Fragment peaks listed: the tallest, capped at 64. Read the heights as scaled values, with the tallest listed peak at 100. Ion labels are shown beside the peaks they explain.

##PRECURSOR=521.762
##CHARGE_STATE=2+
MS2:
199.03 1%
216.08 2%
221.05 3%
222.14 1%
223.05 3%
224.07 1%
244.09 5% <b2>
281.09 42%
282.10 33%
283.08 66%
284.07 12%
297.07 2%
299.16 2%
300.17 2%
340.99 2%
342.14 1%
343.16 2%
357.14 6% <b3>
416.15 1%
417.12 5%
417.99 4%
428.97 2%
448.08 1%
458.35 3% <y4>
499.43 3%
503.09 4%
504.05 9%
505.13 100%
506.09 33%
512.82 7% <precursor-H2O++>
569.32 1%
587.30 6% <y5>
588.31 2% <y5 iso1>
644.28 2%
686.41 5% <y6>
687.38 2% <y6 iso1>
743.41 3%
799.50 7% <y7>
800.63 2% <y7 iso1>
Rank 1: GE[Carbamidomethyl]LVESHSK (outside chance, 25%); or [Carbamidomethyl]-GELVESHSK (outside chance, 15%)

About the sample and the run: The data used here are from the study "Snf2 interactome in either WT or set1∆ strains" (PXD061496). The biological material was derived from Saccharomyces cerevisiae. The study asks whether the histone H3K4 methyltransferase complex SET1C/COMPASS interacts with and methylates the SWI/SNF remodeler subunit Snf2 in vivo. GFP-tagged Snf2 was affinity-purified with GFP nanobodies from wild-type and set1 deletion yeast strains (three biological replicates each, plus untagged controls), and co-purifying proteins and modifications were identified by LC-MS/MS. Experimental condition: material: Snf2-GFP affinity purification; extract: GFP nanobody pull-down, in-gel trypsin digest. Proteins were digested with trypsin. Acquired on Orbitrap Fusion. Fragment m/z values are accurate only to about 0.5.